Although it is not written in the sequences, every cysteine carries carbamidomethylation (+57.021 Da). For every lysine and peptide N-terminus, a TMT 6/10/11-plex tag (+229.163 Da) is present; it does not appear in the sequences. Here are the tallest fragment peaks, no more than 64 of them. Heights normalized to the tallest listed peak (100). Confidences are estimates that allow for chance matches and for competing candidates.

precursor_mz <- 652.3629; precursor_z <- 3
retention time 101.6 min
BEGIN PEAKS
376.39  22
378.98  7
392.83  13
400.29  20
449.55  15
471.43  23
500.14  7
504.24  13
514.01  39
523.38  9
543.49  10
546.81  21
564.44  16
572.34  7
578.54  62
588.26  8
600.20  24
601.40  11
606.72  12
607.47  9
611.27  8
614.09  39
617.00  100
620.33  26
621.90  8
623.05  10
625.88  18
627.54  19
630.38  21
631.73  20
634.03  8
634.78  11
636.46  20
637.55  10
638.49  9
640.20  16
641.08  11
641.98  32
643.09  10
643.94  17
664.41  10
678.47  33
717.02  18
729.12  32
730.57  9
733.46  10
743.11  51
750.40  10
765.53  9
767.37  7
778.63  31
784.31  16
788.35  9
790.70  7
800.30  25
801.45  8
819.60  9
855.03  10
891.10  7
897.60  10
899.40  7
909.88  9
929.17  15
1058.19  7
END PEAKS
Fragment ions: [(392.83, "b5++"), (400.29, "y4"), (514.01, "b7++"), (572.34, "a3"), (578.54, "b8++"), (600.20, "y6 or b3"), (614.09, "b9++"), (678.47, "y13++ or b10++"), (729.12, "y7 or y14++"), (743.11, "b11++"), (767.37, "b5-NH3"), (778.63, "b12++"), (784.31, "b5"), (800.30, "y8"), (801.45, "y8 isotope"), (891.10, "b15++"), (897.60, "b6"), (929.17, "y9"), (1058.19, "y10")]
Candidate: RLTAIIEEAEEAPGAR
How sure: firm, 99%
Formula: C81[13C]4H144N23[15N]O28 | Monoisotopic mass: 1954.0686 Da | Backbone bonds with an ion: 8 of 15 | Protein match: Epiplakin (EPPK1, P58107) | Neutral mass: 1954.067 Da

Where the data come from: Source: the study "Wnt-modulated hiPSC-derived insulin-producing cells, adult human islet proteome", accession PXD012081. The sample originates from Homo sapiens. Digestion: trypsin. The measurements used Orbitrap Fusion as the mass spectrometer and CID for fragmentation. Low-resolution MS/MS; allow 0.5 m/z on fragment masses.